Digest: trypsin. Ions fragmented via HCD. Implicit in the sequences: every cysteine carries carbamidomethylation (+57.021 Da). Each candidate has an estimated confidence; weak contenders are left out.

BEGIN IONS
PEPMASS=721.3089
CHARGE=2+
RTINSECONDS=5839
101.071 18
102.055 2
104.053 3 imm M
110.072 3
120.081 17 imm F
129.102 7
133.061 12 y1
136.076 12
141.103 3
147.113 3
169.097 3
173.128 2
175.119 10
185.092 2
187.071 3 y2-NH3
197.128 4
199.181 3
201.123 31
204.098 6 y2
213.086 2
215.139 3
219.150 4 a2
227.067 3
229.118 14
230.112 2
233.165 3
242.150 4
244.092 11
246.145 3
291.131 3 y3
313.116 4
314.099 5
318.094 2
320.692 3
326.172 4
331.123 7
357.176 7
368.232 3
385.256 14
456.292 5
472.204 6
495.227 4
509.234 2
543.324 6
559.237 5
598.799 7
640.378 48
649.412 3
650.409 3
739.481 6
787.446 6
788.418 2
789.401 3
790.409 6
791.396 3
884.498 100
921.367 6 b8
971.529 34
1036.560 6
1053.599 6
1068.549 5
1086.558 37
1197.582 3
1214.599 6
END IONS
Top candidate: VFDCGDNIVMSAN 60%; or none of these 40%
Neutral mass: 1440.603 Da